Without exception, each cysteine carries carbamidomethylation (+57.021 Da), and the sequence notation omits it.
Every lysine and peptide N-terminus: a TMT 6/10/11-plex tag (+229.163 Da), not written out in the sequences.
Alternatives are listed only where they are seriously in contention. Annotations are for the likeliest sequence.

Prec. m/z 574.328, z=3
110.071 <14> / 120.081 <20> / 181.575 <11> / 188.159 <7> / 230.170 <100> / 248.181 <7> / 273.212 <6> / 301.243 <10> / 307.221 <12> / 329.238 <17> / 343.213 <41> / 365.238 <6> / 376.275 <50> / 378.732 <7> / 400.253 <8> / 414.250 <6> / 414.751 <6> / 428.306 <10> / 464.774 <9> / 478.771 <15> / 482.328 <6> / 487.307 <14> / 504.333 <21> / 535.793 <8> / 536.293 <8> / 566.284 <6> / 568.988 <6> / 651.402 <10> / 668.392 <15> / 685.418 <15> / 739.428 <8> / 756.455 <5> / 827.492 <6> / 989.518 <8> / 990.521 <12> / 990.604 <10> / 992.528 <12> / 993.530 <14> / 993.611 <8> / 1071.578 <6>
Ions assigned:
y_1: 376.275
y_2: 504.333
y_3: 651.402
b_4: 685.418
b_4++: 343.213
b_5: 756.455
b_5++: 378.732
b_6: 827.492
b_6++: 414.250
b_7++: 478.771
b_8++: 535.793
y_2-NH3: 487.307
b_2-NH3: 482.328
b_4-NH3: 668.392
b_5-NH3: 739.428
imm(F): 120.081
cleaved tag: 230.170
b_6++ 13C: 414.751
b_8++ 13C: 536.293
Suggested sequence: RLADAAENFQK [secure]
PTMs: only the fixed ones
Chemical formula: C70[13C]8H127N19[15N]2O22
Theoretical neutral mass: 1719.9674 Da
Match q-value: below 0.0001
From protein: Voltage-dependent calcium channel subunit alpha-2/delta-2 (Cacna2d2, Q6PHS9)
Position in protein: 139-149
Protein's organism: Mus musculus
Neutral mass: 1719.962 Da
Residues the ladder does not order: R1-D4

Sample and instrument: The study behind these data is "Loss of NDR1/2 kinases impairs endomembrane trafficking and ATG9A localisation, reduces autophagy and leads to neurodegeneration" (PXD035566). Derived from Mus musculus. Sample conditions: strain: C57BL/6J background; material: hippocampus; time: postnatal day 20; extract: total proteome (phospho-enrichment flow-through), high-pH reversed-phase fraction; tmt mix: 5 control and 5 Ndr1/2 double knockout hippocampi; fraction: high-pH fraction 4. The digesting enzyme was trypsin. Instrument: Orbitrap Eclipse (fragmentation by HCD).